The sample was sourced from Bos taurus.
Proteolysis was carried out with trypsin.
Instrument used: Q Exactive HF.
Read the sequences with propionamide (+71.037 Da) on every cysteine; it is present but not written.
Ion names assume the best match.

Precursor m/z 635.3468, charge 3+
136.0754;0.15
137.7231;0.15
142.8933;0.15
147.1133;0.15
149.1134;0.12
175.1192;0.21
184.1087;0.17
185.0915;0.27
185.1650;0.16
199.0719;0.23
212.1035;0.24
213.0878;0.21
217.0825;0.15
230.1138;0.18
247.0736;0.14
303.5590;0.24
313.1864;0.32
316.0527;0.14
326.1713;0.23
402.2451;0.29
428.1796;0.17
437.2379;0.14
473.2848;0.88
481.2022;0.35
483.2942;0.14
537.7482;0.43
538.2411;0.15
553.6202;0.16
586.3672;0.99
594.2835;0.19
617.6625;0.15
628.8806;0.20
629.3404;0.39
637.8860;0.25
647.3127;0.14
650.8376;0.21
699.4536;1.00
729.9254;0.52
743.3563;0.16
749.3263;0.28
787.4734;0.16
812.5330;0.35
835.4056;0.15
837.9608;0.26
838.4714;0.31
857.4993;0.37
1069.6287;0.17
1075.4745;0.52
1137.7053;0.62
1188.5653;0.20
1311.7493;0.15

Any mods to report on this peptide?
No modifications to list.

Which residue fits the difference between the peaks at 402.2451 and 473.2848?
The gap comes to 71.0397. The residue that fits is alanine (A), residue mass 71.0371.

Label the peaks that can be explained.
175.1192 [y1 +R], 402.2451 [y3 +IN], 473.2848 [y4 +A], 586.3672 [y5 +I], 699.4536 [y6 +L], 812.5330 [y7 +I], 1137.7053 [y10 +PDI], 637.8860 [y11++ +H], 729.9254 [y13++ +PS], 837.9608 [y15++ +SE], 230.1138 [b2 +QT], 628.8806 [y11-H2O++], 212.1035 [b2-H2O], 213.0878 [b2-NH3], 428.1796 [b4-H2O], 749.3263 [b7-H2O], 481.2022 [b9-H2O++], 1075.4745 [b10-NH3], 537.7482 [b10-H2O++], 538.2411 [b10-NH3++], 1188.5653 [b11-NH3], 594.2835 [b11-H2O++], 650.8376 [b12-H2O++], 629.3404 [precursor-H2O+++], 185.0915 [int. PS], 199.0719 [int. SE-H2O], 217.0825 [int. SE], 326.1713 [int. PDI], 647.3127 [int. PSHPDI]

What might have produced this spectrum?
  QTSEPSHPDIILIAINR (confidence 99%)

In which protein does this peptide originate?
Unconventional myosin-VIIb (MYO7B, A0AAA9T0J5), residues 2040 to 2056.

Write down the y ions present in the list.
y1, y3, y4, y5, y6, y7, y10, y11, y13 and y15.

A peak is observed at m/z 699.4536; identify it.
m/z 699.4536 = y6; the last 6 residues (LIAINR), charge 1+.